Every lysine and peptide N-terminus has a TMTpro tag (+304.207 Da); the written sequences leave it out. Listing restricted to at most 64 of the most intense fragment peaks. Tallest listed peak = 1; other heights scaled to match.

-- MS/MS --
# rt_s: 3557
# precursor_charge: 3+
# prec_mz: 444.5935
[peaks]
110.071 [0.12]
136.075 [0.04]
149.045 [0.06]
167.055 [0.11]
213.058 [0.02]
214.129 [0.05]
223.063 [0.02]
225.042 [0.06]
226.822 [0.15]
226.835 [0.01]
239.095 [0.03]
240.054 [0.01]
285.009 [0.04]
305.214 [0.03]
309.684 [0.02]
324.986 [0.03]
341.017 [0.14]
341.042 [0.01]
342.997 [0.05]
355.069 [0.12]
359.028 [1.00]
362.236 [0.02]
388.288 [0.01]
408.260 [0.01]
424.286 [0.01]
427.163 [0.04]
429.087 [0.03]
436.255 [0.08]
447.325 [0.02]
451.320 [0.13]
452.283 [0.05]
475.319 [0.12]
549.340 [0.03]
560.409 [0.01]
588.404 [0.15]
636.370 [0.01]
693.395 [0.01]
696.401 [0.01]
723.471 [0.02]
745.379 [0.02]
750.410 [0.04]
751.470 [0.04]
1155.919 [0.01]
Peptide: MLSGGMK
Estimated confidence: probable
Alternatives: n/a
Molecular formula: C45[13C]14H104N10[15N]4O15S2
Error: -0.9 ppm
Intensity explained: 12%
Bonds covered: 6 of 6
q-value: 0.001
Neutral mass: 1330.759 Da
Residues the ladder does not order: none
Fragment assignments:
- y1, 451.320
- b1, 436.255
- b5, 750.410
- b2, 549.340
- tag ion, 305.214
- a1, 408.260
- b4, 693.395
- y4, 696.401
- b3, 636.370

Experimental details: Digested with trypsin. The mass spectrometer was Orbitrap Fusion Lumos.